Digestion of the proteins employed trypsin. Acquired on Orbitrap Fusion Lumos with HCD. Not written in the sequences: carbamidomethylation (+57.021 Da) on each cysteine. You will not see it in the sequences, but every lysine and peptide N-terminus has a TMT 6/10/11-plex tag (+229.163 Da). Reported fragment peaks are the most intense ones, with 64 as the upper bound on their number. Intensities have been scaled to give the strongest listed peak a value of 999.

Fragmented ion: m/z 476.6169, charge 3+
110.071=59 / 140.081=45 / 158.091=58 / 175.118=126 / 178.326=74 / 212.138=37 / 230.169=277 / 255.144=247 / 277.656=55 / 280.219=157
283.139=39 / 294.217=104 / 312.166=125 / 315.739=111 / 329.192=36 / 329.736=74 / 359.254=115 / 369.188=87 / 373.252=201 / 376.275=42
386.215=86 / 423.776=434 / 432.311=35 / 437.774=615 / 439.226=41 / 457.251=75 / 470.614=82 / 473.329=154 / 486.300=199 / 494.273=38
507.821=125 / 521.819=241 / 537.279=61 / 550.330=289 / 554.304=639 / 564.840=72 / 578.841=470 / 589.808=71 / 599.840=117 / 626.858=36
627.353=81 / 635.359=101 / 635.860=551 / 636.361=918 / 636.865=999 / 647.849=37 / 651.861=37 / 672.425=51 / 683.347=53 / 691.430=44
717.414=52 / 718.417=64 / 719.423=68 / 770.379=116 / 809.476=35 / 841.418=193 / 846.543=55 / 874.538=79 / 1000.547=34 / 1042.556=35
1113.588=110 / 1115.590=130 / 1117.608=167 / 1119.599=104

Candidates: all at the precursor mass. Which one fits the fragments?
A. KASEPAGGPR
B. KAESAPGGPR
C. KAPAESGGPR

Best fit: A
b and y ions matched to peaks: 18 for A, 14 for B and 10 for C.

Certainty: high, 99%
What each peak is:
ion	m/z
y1-NH3	158.091
y1	175.118
intact tag	230.169
y2-NH3	255.144
y6²⁺	277.656
int. PAGG	283.139
b1²⁺	294.217
y3-NH3	312.166
y3	329.192
b2²⁺	329.736
y4-NH3	369.188
b3²⁺	373.252
y4	386.215
b4²⁺	437.774
y5	457.251
parent-H2O³⁺	470.614
b5²⁺	486.300
b6²⁺	521.819
y6-NH3	537.279
b7²⁺	550.330
y6	554.304
b8²⁺	578.841
y7	683.347
y8	770.379
y9	841.418
a4	846.543
b4	874.538